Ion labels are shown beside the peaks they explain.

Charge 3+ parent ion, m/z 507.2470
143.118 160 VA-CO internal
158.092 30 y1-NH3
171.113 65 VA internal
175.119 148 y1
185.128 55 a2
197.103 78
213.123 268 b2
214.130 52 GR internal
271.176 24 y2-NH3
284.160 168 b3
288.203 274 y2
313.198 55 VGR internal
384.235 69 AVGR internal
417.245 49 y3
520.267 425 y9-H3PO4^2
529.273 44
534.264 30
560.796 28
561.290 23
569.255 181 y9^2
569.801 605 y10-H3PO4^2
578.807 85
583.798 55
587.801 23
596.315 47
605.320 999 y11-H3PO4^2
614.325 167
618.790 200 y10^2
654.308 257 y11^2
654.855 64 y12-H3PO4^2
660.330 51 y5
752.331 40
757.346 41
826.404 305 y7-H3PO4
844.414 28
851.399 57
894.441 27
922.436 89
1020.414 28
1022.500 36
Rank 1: (ac)-AVAVGRPS(ph)NEELR (high, 99%)
PTMs: acetylation on the N-terminus and phosphorylation on S8 | Molecular formula: C60H103N20O24P | Protein: Septin-11 (SEPTIN11, Q9NVA2) | Position in protein: 2-14 | Protein's organism: Homo sapiens | Order not fixed by the main ion series: A1-V2, G5-S8, N9-E10

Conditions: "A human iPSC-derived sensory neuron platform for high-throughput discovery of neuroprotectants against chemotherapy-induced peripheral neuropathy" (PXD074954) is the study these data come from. Organism of origin: Homo sapiens. The digest was prepared with trypsin. Precursors were fragmented using HCD; instrument: Orbitrap Ascend.